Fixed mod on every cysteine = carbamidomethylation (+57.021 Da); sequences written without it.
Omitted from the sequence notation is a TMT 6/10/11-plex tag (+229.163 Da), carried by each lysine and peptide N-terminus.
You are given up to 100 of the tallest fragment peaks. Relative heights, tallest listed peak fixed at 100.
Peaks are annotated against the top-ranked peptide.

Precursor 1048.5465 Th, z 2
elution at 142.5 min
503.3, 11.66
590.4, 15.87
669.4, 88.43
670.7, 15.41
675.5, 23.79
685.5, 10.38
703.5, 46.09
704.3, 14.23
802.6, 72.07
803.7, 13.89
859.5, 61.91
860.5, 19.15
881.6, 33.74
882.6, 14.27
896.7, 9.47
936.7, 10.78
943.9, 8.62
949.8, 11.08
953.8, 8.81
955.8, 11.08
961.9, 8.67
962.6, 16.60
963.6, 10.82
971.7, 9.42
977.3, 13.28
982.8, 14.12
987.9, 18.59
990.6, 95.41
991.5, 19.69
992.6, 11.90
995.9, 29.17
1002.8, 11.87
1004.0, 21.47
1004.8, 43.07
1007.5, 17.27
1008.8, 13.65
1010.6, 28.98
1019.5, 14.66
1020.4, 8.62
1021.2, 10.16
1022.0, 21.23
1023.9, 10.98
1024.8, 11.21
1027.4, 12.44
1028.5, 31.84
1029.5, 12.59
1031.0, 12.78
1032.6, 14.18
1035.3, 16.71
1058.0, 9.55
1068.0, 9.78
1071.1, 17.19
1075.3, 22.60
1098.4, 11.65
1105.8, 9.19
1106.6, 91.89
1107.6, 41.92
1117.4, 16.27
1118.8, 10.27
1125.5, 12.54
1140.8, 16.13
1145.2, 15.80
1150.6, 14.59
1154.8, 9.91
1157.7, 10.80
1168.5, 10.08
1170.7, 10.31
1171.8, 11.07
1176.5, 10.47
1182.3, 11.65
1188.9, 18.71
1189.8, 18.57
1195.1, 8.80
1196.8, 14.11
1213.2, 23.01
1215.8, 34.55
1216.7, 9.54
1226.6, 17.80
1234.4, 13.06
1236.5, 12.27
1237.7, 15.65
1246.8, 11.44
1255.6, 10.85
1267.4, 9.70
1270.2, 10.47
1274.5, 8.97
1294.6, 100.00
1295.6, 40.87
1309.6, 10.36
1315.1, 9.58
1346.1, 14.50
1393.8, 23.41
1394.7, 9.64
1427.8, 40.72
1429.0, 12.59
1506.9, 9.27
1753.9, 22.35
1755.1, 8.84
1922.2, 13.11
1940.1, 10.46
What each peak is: 669.4 y5 | 881.6 y7 | 1106.6 y9 | 1237.7 y10 | 1294.6 y11 | 1393.8 y12 | 1506.9 y13 | 1753.9 y15 | 503.3 b2 | 590.4 b3 | 703.5 b4 | 802.6 b5 | 859.5 b6 | 990.6 b7 | 1215.8 b9 | 1427.8 b11 | 685.5 b4-H2O | 675.5 a4 | 962.6 a7 | 704.3 b4 M+1 | 803.7 b5 M+1 | 860.5 b6 M+1 | 882.6 y7 M+1 | 991.5 b7 M+1 | 1107.6 y9 M+1 | 1216.7 b9 M+1 | 1295.6 y11 M+1 | 1394.7 y12 M+1
ID: ICSLVGMPQPDFSFLR
Confidence: very high
Modifications: only the fixed ones
Protein match: 5'-3' exoribonuclease 1 (XRN1, Q8IZH2)
Taxon: Homo sapiens
Residues whose order the peaks leave open: P8-Q9, P10-D11, F12-R16

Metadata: Material from Homo sapiens was analysed. On-bead tryptic digestion of proximity-labeled proteins, TMT 11-plex labeling, high-pH reversed-phase fractionation into eight fractions; nanoLC C18 50 cm, Orbitrap Fusion with multinotch SPS-MS3 quantitation. The digesting enzyme was trypsin. Instrument: Orbitrap Fusion; fragmentation: CID. Expect fragment mass errors of up to 0.5 m/z.